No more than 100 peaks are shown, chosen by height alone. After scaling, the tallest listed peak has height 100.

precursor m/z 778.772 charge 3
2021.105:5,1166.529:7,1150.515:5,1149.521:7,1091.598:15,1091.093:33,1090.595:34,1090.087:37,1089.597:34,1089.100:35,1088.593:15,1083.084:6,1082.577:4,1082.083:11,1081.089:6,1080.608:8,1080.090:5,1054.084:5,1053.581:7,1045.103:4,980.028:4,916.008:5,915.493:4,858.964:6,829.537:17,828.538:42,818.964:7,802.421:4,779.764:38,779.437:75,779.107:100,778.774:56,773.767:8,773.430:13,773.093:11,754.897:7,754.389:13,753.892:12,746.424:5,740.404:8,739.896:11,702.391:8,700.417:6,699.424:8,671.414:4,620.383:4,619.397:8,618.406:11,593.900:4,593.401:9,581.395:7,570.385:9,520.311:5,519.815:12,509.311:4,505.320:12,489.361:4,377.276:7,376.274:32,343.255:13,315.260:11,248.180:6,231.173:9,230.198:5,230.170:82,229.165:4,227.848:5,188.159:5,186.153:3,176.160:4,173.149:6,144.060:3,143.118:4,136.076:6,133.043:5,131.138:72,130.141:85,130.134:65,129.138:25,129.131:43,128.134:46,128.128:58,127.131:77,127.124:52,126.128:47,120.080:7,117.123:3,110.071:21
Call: (+229.16)-LK(+100.02)EC(+57.02)C(+57.02)EK(+229.16)PLLEK(+229.16)
Probability: 85%
Alternative assignments: none
Modifications: a TMT 6/10/11-plex tag on the N-terminus, succinylation on K2, carbamidomethylation on C4, carbamidomethylation on C5, a TMT 6/10/11-plex tag on K7 and a TMT 6/10/11-plex tag on K12; Elemental formula: C94[13C]12H179N20[15N]3O30S2; Calculated monoisotopic mass: 2333.2943 Da; Explained intensity: 70%; Protein match: Albumin (ALB, P02768); Residues: 299-310; Organism: Homo sapiens; Observed mass: 2333.294 Da
Identified fragments: 376.274 is y1+ +K(+229.16), 505.320 is y2+ +E, 618.406 is y3+ +L, 828.538 is y5+ +PL, 593.401 is y6++ +K(+229.16), 343.255 is b1+ +(+229.16)-L, 700.417 is b3+ +K(+100.02)E, 1149.521 is b6+ +C(+57.02)C(+57.02)E, 753.892 is b7++ +K(+229.16), 802.421 is b8++ +P, 858.964 is b9++ +L, 915.493 is b10++ +L, 980.028 is b11++ +E, 315.260 is a1+, 773.093 is prec-NH3+++, 778.774 is prec+++, 133.043 is Imm-C(cam), 230.170 is intact tag, 126.128 is reporter, 127.124 is reporter, 127.131 is reporter, 128.128 is reporter, 128.134 is reporter, 129.131 is reporter, 129.138 is reporter, 130.134 is reporter, 130.141 is reporter, 131.138 is reporter, 231.173 is intact tag 13C, 377.276 is y1+ 13C, 593.900 is y6++ 13C, 754.389 is b7++ 13C, 754.897 is b7++ 13C2, 773.430 is prec-NH3+++ 13C, 773.767 is prec-NH3+++ 13C2, 779.107 is prec+++ 13C, 779.437 is prec+++ 13C2, 829.537 is y5+ 13C, 1150.515 is b6+ 13C

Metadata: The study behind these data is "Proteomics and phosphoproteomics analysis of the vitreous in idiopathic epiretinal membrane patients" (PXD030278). Sample source (organism): Homo sapiens. Sample conditions: material: vitreous humor. Digestion: trypsin. The spectra come from Orbitrap Exploris 480, and fragmentation was by HCD.